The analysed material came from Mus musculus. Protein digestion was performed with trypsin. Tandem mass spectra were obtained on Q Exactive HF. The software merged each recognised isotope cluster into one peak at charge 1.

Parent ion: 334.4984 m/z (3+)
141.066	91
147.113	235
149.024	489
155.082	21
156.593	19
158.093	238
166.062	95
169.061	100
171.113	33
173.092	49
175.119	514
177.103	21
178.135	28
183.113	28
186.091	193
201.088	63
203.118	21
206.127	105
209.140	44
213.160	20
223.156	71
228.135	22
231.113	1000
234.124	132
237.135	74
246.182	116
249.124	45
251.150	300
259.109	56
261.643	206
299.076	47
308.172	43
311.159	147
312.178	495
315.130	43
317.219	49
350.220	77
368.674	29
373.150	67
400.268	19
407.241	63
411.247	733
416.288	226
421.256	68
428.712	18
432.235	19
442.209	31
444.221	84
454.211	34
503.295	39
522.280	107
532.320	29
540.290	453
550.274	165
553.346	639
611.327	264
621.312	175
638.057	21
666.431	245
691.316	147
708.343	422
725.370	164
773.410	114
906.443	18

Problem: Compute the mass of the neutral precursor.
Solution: 1000.473 Da [(m/z − 1.00728) × 3].

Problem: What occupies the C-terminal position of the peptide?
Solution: Residue: arginine (R).

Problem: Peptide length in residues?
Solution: Number of residues: 8.

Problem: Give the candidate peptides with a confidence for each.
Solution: EFNAEVHR [99%]

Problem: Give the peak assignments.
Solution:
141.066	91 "?"
147.113	235 "?"
149.024	489 "?"
155.082	21 "?"
156.593	19 "y2(2+)"
158.093	238 "y1-NH3"
166.062	95 "?"
169.061	100 "?"
171.113	33 "?"
173.092	49 "?"
175.119	514 "y1"
177.103	21 "?"
178.135	28 "?"
183.113	28 "?"
186.091	193 "?"
201.088	63 "?"
203.118	21 "?"
206.127	105 "y3(2+)"
209.140	44 "?"
213.160	20 "?"
223.156	71 "?"
228.135	22 "?"
231.113	1000 "?"
234.124	132 "?"
237.135	74 "?"
246.182	116 "?"
249.124	45 "a2"
251.150	300 "?"
259.109	56 "b2-H2O"
261.643	206 "y4-H2O(2+)"
299.076	47 "?"
308.172	43 "?"
311.159	147 "?"
312.178	495 "y2"
315.130	43 "NAE internal"
317.219	49 "?"
350.220	77 "?"
368.674	29 "?"
373.150	67 "b3-H2O"
400.268	19 "?"
407.241	63 "?"
411.247	733 "y3"
416.288	226 "?"
421.256	68 "?"
428.712	18 "?"
432.235	19 "?"
442.209	31 "?"
444.221	84 "?"
454.211	34 "?"
503.295	39 "?"
522.280	107 "y4-H2O"
532.320	29 "?"
540.290	453 "y4"
550.274	165 "?"
553.346	639 "?"
611.327	264 "y5"
621.312	175 "?"
638.057	21 "?"
666.431	245 "?"
691.316	147 "?"
708.343	422 "y6-NH3"
725.370	164 "y6"
773.410	114 "?"
906.443	18 "?"

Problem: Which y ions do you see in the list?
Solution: y1, y2, y3, y4, y5 and y6.

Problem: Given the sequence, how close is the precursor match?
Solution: The expected m/z is 334.4982, making the error +0.7 ppm.